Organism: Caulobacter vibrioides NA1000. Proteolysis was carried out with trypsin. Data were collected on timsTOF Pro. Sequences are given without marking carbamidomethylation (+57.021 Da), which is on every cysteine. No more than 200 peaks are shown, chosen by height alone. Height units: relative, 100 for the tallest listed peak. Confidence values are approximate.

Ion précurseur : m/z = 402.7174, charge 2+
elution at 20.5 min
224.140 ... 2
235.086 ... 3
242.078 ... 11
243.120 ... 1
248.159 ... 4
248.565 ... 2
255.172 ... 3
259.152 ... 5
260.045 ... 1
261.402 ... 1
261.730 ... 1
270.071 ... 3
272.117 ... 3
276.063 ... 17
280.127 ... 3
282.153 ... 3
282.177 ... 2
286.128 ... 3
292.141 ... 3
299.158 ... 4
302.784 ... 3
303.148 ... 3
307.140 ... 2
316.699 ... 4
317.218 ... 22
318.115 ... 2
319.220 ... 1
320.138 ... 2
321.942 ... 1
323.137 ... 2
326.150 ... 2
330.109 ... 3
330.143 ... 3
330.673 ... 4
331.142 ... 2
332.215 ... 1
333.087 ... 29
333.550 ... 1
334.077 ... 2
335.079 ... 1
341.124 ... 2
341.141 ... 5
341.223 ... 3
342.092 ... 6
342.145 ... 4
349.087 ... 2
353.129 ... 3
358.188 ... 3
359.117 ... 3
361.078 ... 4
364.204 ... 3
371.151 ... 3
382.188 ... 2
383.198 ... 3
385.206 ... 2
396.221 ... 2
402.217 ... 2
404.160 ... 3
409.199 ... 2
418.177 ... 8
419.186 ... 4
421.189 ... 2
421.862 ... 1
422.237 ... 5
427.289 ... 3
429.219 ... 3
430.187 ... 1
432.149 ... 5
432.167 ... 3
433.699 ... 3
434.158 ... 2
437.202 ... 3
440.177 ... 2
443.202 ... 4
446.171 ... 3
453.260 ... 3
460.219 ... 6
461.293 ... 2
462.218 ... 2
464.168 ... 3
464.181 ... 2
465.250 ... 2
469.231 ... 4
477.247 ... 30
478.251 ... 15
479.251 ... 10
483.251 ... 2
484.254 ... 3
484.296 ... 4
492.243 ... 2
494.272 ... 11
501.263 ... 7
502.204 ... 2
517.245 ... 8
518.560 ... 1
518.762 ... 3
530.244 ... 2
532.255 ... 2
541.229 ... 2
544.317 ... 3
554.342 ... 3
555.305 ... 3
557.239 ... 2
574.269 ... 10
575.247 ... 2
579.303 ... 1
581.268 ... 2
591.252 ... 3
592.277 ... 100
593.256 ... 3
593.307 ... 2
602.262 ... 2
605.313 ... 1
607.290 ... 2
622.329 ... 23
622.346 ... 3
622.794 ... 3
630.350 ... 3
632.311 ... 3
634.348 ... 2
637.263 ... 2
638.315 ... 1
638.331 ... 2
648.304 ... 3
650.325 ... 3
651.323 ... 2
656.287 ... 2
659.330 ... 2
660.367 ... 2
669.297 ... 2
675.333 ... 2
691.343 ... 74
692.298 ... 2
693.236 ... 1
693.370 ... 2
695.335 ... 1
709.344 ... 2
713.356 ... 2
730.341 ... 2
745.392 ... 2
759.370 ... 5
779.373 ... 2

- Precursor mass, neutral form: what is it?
  A neutral mass of 803.420 Da follows from (m/z − 1.00728) × 2.

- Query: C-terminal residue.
  It is lysine (K).

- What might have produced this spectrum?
  LVDCGLK
Probability: 0.95

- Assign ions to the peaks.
  317.218: y3; 331.142: internal CGL; 333.087: internal DCG; 446.171: internal DCGL; 460.219: y4-NH3; 477.247: y4; 478.251: y4 isotope; 479.251: y4 2nd isotope; 574.269: y5-H2O; 575.247: y5-NH3; 592.277: y5; 691.343: y6

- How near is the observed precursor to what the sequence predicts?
  The error is -1.1 ppm relative to the theoretical m/z of 402.7178.

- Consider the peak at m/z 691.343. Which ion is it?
  m/z 691.343 represents y6, namely the last 6 residues (VDCGLK), charge 1+.

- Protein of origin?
  Cytokinin riboside 5'-monophosphate phosphoribohydrolase (CCNA_00853, A0A0H3C6P1), residues 244 to 250.